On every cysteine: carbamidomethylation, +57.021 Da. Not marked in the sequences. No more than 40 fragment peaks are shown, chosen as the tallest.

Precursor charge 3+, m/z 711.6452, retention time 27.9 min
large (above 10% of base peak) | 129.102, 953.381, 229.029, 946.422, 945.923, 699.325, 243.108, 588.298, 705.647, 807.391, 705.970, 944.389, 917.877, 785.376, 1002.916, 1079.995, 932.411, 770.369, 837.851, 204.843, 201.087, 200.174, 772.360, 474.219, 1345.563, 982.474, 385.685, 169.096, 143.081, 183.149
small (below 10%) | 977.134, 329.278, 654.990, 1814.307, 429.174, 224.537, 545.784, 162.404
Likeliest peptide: KVACAEEWQESRTEGEHS
Est. probability: 90%
Alternatives: nothing close
PTMs: only the fixed ones
Formula: C87H133N27O34S
Calculated mass: 2131.9229 Da
Mass error: -4.3 ppm
Matched intensity: 40%
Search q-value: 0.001
Protein match: TIP41-like protein (TIPRL, O75663)
Taxon: Homo sapiens
Observed mass: 2131.914 Da
Residues the ladder does not order: A5-E7, W8-E14, G15-E16, H17-S18
Peaks accounted for: 200.174: a2 | 243.108: y2 | 385.685: b7-H2O++ | 429.174: y4 | 705.647: parent-H2O+++ | 705.970: parent-NH3+++ | 837.851: y14++ | 917.877: y15++ | 944.389: y16-H2O++ | 945.923: b16++ | 946.422: b16++ 13C | 953.381: y16++ | 1002.916: y17++ | 1345.563: y11

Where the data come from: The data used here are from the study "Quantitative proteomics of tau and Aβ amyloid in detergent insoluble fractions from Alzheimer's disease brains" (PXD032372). This one is from Homo sapiens. Sample conditions: material: frontal cortex; clinical group: Alzheimer's disease. The protease used was Lys-N. Precursors were fragmented using HCD; instrument: Orbitrap Eclipse.